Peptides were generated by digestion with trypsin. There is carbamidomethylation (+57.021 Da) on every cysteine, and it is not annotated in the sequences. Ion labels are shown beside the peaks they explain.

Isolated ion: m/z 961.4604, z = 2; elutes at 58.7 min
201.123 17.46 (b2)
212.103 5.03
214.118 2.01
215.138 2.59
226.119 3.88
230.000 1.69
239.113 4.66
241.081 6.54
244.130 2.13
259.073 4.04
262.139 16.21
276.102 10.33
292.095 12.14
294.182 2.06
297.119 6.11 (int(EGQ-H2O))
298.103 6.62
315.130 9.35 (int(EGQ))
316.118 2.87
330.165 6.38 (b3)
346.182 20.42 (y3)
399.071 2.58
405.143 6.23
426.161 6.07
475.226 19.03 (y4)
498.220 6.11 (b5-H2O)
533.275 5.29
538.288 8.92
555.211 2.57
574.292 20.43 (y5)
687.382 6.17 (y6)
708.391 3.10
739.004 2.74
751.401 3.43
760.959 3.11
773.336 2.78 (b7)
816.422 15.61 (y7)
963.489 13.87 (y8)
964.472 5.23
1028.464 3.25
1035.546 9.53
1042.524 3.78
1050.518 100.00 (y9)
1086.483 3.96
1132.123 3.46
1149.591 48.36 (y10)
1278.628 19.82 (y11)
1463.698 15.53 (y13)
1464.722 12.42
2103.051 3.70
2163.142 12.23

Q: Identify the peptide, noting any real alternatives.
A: SLEEGQEVSFEIVEGNR
Match confidence: 0.99
Lower-ranked matches: n/a

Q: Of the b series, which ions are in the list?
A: b2, b3 and b7.

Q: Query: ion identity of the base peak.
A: The ion observed at m/z 1050.518 is y9. It represents the last 9 residues (SFEIVEGNR), charge 1+.